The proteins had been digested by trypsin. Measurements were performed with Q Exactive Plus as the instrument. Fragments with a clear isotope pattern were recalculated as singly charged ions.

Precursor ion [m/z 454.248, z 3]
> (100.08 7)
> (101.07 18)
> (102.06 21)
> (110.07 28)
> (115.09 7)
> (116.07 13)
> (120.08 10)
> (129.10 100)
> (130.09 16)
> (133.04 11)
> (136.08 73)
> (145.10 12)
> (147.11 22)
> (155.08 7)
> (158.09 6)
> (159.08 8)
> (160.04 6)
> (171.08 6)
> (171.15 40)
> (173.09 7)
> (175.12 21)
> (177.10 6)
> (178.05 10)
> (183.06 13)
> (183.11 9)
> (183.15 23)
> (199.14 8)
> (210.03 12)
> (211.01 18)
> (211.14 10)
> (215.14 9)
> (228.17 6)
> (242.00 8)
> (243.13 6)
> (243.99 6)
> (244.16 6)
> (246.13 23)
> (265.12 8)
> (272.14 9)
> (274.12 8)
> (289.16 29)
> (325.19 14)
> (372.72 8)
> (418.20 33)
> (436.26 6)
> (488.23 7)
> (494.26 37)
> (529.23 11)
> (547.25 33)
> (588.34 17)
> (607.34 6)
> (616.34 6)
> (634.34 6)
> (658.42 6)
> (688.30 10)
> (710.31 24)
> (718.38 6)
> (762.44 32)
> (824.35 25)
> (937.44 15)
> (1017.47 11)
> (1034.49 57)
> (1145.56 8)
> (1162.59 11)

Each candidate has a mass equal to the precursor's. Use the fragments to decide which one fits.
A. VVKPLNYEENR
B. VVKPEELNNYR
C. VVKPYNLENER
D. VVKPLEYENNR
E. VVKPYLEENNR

A (VVKPLNYEENR). The matched b and y ions number 10 for A, 5 for B, 8 for C, 7 for D and 6 for E.

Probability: 99%
Ions assigned: 102.06 is immonium E; 136.08 is immonium Y; 158.09 is y1-NH3; 171.15 is a2; 175.12 is y1; 183.15 is int(PL-CO); 199.14 is b2; 211.14 is int(PL); 228.17 is int(VK); 265.12 is y4-H2O++; 272.14 is y2-NH3; 289.16 is y2; 325.19 is int(PLN); 418.20 is y3; 529.23 is y4-H2O; 547.25 is y4; 710.31 is y5; 824.35 is y6; 937.44 is y7; 1017.47 is y8-NH3; 1034.49 is y8; 1145.56 is y9-NH3; 1162.59 is y9